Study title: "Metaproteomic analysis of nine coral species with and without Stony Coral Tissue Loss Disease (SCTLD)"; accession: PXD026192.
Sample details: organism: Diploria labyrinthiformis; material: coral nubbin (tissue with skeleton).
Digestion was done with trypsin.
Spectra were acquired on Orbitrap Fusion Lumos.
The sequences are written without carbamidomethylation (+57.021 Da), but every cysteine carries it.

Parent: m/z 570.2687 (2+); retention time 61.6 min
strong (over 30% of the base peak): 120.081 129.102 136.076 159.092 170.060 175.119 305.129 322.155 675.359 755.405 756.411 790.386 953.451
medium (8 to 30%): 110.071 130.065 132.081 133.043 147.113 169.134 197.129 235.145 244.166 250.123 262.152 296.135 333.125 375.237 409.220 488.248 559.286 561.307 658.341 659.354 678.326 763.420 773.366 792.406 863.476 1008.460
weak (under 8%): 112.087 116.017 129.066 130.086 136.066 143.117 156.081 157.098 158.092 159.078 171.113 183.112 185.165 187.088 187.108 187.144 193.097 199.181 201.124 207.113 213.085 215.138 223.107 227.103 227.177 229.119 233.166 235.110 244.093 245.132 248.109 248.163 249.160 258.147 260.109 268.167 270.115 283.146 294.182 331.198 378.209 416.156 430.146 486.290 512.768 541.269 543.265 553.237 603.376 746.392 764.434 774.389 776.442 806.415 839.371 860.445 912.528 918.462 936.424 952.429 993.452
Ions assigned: immonium R-NH3 at 112.087; immonium Y at 136.076; y1-NH3 at 158.092; immonium W at 159.092; y1 at 175.119; y2 at 262.152; a2 at 322.155; y3 at 375.237; internal DNW at 416.156; y5 at 675.359; y6-NH3 at 773.366; y6 at 790.386; y7-NH3 at 936.424; y7 at 953.451
Assignment: WYDNWLSR
Confidence in the match: almost certain
Modified residues: none | Molecular formula: C54H70N14O14 | Calculated mass: 1138.5196 Da | Precursor error: +2.9 ppm | Backbone bonds with an ion: 6 of 7 | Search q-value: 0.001 | Order not fixed by the main ion series: N4-W5